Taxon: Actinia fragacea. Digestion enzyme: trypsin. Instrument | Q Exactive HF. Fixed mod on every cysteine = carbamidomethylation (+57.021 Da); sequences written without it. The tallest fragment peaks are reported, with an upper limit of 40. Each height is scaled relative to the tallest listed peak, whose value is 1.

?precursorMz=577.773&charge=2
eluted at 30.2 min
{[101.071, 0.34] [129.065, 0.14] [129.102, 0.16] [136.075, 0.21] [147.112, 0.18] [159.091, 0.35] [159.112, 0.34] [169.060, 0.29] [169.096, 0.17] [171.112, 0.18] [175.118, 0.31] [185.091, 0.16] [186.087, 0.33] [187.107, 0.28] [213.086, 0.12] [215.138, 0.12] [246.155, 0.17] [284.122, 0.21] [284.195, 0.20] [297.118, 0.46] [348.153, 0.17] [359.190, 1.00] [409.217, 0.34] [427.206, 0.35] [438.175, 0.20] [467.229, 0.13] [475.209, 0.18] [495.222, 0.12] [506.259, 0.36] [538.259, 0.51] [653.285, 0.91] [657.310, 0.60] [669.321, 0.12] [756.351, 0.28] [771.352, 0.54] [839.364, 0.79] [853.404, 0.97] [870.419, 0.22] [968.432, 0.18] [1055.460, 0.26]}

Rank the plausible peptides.
VSDPSYFPDK [99%]

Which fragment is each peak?
y1-H2O 129.102, Imm-Y 136.075, y1 147.112, a2 159.112, b2-H2O 169.096, b2 187.107, b3-H2O 284.122, internal PSY 348.153, y3 359.190, y7++ 427.206, internal PSYF 495.222, y4 506.259, y5 669.321, y6 756.351, y7 853.404, y8 968.432, y9 1055.460